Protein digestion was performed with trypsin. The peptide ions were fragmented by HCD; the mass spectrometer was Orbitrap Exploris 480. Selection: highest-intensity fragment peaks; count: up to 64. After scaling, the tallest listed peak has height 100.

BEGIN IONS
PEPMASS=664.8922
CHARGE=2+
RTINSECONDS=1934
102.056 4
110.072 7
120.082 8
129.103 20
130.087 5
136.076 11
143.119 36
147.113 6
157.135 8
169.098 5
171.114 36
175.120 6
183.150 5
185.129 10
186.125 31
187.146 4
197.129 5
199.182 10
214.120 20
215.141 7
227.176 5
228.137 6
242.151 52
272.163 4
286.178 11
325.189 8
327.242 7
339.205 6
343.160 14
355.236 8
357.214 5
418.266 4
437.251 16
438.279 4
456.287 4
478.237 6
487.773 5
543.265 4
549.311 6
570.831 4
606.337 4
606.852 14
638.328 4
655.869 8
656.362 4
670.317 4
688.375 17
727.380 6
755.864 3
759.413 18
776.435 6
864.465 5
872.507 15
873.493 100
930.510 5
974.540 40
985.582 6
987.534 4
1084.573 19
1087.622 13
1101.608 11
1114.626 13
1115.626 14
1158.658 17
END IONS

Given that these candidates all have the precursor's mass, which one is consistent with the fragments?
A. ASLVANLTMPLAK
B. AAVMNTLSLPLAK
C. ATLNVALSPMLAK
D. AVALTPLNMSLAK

The answer is D. The number of matched b and y ions is 2 for A, 3 for B, 2 for C and 14 for D.

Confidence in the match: 0.99
Assignments: 129.103 y1-H2O, 130.087 y1-NH3, 143.119 a2, 147.113 y1, 157.135 int. AL-CO, 171.114 b2, 185.129 int. AL, 187.146 int. LT-CO, 197.129 int. LT-H2O, 215.141 int. LT, 228.137 int. LN, 242.151 b3, 272.163 int. SLA, 286.178 int. ALT, 325.189 int. PLN, 327.242 a4, 355.236 b4, 418.266 y4, 437.251 y8²⁺, 438.279 b5-H2O, 456.287 b5, 487.773 y9²⁺, 543.265 int. PLNMS, 549.311 y5, 570.831 y11-H2O²⁺, 759.413 y7-NH3, 776.435 y7, 873.493 y8, 974.540 y9, 1087.622 y10, 1158.658 y11